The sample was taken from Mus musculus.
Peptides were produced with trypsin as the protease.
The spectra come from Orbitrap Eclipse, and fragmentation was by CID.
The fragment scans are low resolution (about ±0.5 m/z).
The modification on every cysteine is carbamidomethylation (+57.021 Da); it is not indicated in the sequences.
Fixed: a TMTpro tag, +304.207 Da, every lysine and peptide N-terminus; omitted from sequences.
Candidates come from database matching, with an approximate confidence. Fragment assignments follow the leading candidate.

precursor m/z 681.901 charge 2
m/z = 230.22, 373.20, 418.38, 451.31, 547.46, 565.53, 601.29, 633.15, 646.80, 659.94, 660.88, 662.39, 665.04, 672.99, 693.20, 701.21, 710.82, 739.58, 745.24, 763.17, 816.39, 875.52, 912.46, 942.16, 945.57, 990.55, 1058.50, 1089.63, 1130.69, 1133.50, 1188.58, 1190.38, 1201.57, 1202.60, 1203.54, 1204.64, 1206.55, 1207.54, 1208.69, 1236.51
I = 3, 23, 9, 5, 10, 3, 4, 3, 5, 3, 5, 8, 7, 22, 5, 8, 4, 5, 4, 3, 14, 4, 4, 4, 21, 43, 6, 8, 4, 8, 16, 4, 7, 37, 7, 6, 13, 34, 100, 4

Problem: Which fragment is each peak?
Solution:
- 373.20: y3
- 418.38: b1
- 547.46: b2
- 601.29: y5
- 672.99: precursor-H2O^2
- 816.39: y7
- 875.52: b5
- 945.57: y8
- 990.55: b6
- 1089.63: b7
- 1188.58: b8

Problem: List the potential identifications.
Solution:
1. IETNLDVVR	99%

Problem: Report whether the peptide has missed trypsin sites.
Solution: No site was missed.

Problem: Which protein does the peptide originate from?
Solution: Retinal-specific phospholipid-transporting ATPase ABCA4 (Abca4, O35600), residues 994 to 1002.